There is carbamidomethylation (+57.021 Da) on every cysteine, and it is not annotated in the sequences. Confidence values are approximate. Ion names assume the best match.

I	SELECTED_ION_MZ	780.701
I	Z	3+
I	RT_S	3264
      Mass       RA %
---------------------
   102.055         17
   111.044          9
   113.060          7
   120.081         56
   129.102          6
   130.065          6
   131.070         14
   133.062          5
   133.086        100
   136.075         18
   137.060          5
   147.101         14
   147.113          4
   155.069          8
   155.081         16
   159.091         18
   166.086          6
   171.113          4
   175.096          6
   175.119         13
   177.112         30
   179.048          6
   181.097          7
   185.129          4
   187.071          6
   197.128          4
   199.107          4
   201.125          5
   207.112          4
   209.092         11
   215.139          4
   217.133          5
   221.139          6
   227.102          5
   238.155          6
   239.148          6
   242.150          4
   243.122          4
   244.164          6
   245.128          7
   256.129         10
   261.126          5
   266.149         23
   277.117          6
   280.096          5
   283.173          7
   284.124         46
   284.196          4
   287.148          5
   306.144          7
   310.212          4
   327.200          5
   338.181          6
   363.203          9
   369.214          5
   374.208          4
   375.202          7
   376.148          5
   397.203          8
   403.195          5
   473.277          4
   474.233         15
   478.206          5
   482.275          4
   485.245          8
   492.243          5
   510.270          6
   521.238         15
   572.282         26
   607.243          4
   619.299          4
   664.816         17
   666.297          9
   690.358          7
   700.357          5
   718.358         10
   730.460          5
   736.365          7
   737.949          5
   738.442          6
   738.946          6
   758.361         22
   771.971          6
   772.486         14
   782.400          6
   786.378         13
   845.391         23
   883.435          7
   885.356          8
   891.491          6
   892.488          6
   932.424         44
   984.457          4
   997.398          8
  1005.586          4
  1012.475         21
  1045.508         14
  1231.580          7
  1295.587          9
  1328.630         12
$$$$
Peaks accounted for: y1 175.119, y2 338.181, y3 485.245, y4 572.282, y5 758.361, y6 845.391, y7 932.424, y8 1045.508, y10 1231.580, y11 1328.630, y11++ 664.816, b2 227.102, b5 492.243, b7 736.365, b8 883.435, b9 1012.475, b12 1295.587, b2-H2O 209.092, b3-H2O 306.144, b4-H2O 403.195, b5-H2O 474.233, b7-H2O 718.358, a1 102.055, a2 199.107, internal PPA 266.149, internal EPG 284.124, internal PPPA 363.203, internal PPAPF 510.270, internal PFFE 521.238, imm F 120.081, imm Y 136.075, imm W 159.091
Best candidate: EPPPAPFFEPGELSSWSFYR, high, 99%
Modifications: none
Species: Arabidopsis thaliana

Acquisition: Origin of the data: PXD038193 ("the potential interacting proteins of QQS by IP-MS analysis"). The biological material was derived from Arabidopsis thaliana. Proteolysis was carried out with trypsin. Fragmentation by HCD; spectra measured on LTQ.